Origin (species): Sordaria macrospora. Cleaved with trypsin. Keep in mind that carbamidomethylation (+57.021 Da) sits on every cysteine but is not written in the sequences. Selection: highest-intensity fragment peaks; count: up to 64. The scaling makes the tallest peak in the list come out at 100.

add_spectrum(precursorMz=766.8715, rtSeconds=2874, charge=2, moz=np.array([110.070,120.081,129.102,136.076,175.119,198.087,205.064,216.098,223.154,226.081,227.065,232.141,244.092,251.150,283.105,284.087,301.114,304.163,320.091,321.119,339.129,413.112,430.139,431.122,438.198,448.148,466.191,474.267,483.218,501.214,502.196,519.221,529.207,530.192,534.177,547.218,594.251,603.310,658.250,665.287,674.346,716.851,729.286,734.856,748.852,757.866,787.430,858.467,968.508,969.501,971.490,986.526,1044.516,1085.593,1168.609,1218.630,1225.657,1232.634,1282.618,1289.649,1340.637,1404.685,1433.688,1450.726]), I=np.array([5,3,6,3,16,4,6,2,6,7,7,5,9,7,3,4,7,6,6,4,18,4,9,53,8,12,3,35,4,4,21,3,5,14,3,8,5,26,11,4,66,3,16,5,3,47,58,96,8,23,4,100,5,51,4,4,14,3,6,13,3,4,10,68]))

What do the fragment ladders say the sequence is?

Precursor neutral mass is 1531.728 Da (m/z 766.8715, charge state 2+).

y series, read from the C-terminus, beginning at water plus a proton (19.018):
y1 175.119: +156.101 = R
y2 304.163: +129.044 = E
y4 474.267: +170.104 = a gap, perhaps A + V, or G + L/I
y5 603.310: +129.043 = E
y6 674.346: +71.036 = A
y7 787.430: +113.084 = L/I
y8 858.467: +71.037 = A
y9 986.526: +128.059 = Q
y10 1085.593: +99.067 = V
y11 1232.634: +147.041 = M(+15.99)
y12 1289.649: +57.015 = G
y13 1404.685: +115.036 = D
MH+ exceeds the last y ion by 128.05, corresponding to Q

b ions in order from the N-terminus, measured from a proton (1.007):
b2 244.092: +243.085 = a gap, perhaps D + Q, or E + N, or G + W
b3 301.114: +57.022 = G
b4 448.148: +147.034 = M(+15.99)
b5 547.218: +99.070 = V

Combined: QDGM(+15.99)VQALAE<gap 170.104>ER. These steps give only the mass of each gap. Leu and Ile weigh the same, so both are written L.

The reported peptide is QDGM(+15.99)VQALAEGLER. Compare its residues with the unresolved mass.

170.104 = GL (calculated 170.106)
Peptide mass: 1531.730 Da (calculated).

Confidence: firm, 99%
Marked peaks: 175.12 = y(1); 205.06 = int(GM(+15.99)); 216.10 = a(2); 226.08 = b(2)-H2O; 227.07 = b(2)-NH3; 244.09 = b(2); 283.11 = b(3)-H2O; 284.09 = b(3)-NH3; 301.11 = b(3); 304.16 = y(2); 320.09 = int(DGM(+15.99)); 430.14 = b(4)-H2O; 431.12 = b(4)-NH3; 448.15 = b(4); 474.27 = y(4); 483.22 = b(5)-CH4SO; 519.22 = a(5); 529.21 = b(5)-H2O; 530.19 = b(5)-NH3; 547.22 = b(5); 603.31 = y(5); 658.25 = b(6)-NH3; 674.35 = y(6); 729.29 = b(7)-NH3; 757.87 = p-H2O^2; 787.43 = y(7); 858.47 = y(8); 968.51 = y(9)-H2O; 969.50 = y(9)-NH3; 986.53 = y(9); 1085.59 = y(10); 1225.66 = y(12)-CH4SO; 1232.63 = y(11); 1289.65 = y(12); 1404.69 = y(13)